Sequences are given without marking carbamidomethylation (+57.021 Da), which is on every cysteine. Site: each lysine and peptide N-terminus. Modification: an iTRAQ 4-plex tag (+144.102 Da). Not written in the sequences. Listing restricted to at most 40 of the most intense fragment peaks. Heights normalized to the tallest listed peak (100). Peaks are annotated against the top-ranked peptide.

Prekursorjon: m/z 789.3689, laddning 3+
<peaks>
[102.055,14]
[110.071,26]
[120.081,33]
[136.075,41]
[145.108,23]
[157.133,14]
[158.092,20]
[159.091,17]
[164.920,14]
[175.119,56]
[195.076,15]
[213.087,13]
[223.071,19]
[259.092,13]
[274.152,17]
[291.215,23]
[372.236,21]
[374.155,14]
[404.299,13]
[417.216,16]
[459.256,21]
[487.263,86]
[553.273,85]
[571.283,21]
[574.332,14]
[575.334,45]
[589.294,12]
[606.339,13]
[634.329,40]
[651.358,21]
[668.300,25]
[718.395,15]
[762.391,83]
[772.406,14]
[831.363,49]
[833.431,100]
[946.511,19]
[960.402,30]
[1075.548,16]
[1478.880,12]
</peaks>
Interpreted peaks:
* 175.119 = y1
* 553.273 = y5
* 668.300 = y6
* 831.363 = y7
* 960.402 = y8
* 372.236 = b2
* 487.263 = b3
* 634.329 = b4
* 762.391 = b5
* 833.431 = b6
* 946.511 = b7
* 1075.548 = b8
* 158.092 = y1-NH3
* 606.339 = a4
* 259.092 = internal EE
* 102.055 = imm. E
* 120.081 = imm. F
* 136.075 = imm. Y
* 145.108 = whole tag
Putative IDs:
  NLDFQALEETTEYDGGYTR, near certain
Modifications: only the fixed ones
Chemical formula: C100[13C]3H152N25[15N]O38
Precursor error: +0.7 ppm

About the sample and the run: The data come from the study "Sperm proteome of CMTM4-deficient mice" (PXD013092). Origin (species): Mus musculus. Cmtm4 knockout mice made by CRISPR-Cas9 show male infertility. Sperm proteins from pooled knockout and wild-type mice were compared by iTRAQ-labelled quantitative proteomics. Sample details: material: sperm; itraq mix: Cmtm4 knockout and wild type. Protease used: trypsin. The instrument was Q Exactive.